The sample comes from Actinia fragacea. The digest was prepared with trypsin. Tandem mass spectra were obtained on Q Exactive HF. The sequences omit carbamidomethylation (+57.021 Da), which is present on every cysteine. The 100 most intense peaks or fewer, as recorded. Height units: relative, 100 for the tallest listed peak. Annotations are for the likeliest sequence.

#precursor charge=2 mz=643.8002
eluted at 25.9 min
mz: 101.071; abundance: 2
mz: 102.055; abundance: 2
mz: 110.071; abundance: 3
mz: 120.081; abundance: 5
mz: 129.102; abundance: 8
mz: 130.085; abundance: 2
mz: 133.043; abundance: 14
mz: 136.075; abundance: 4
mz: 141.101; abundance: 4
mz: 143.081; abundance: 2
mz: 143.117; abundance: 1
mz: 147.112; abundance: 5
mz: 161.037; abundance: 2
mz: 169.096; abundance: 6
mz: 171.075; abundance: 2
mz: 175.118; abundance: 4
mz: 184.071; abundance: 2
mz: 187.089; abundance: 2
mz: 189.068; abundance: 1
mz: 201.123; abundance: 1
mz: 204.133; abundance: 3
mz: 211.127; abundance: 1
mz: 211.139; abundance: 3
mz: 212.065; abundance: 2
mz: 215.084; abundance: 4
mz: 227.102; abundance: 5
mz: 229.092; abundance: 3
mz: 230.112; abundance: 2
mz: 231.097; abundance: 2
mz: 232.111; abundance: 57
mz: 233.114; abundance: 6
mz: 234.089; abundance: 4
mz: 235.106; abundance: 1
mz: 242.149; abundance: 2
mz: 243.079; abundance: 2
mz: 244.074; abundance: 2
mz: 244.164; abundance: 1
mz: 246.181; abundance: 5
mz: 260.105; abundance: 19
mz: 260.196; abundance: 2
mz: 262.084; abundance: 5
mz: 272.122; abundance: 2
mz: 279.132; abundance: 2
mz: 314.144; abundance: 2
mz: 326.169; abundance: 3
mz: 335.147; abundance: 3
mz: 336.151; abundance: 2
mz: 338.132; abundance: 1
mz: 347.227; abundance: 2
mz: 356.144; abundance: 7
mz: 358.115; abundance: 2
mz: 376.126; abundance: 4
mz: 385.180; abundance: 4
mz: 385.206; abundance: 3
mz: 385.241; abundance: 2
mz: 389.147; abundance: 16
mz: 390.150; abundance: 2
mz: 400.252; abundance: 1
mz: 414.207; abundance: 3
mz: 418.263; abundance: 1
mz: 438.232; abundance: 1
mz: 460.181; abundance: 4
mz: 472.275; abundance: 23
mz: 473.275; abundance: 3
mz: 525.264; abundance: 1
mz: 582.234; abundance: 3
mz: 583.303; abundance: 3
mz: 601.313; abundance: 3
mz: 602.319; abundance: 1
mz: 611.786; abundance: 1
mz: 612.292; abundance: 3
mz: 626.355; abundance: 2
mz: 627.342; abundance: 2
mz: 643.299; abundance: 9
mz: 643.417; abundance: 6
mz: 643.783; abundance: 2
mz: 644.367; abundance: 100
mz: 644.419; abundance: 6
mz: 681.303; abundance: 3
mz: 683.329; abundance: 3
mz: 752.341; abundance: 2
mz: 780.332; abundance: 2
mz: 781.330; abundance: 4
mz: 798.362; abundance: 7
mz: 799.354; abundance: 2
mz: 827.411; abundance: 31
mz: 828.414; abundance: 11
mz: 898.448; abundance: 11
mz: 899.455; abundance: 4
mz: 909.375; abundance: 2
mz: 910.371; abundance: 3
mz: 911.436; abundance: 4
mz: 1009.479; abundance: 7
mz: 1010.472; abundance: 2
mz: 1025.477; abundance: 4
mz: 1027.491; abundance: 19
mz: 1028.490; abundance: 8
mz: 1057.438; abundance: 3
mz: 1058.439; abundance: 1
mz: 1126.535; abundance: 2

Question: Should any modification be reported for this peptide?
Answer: Nope.

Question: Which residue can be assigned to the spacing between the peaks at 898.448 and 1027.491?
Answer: For a gap of 129.043, the match is glutamate (E), with residue mass 129.043.

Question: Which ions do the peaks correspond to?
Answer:
102.055,E immonium
129.102,y1-H2O
130.085,y1-NH3
133.043,a1
141.101,int. AP-CO
147.112,y1
169.096,int. AP
227.102,int. PE
232.111,a2
233.114,a2 13C
246.181,y2
260.105,b2
326.169,int. PEV
338.132,int. PEE-H2O
356.144,int. PEE
389.147,b3
390.150,b3 13C
414.207,y7 2+
460.181,b4
472.275,y4
473.275,y4 13C
582.234,int. PEEPE
583.303,y5-H2O
601.313,y5
602.319,y5 13C
681.303,int. PEEPEV
827.411,y7
828.414,y7 13C
898.448,y8
899.455,y8 13C
1009.479,y9-H2O
1027.491,y9
1028.490,y9 13C

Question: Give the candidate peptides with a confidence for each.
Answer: CVEAPEEPEVK 0.99

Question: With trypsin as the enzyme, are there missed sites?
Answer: Count: 0.

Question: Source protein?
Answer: Ubiquitin carboxyl-terminal hydrolase (LOC116289644, A0A6P8HA51, Actinia tenebrosa), residues 251 to 261.

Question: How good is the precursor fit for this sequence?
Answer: Taking 643.8003 as the calculated m/z, the error equals -0.1 ppm.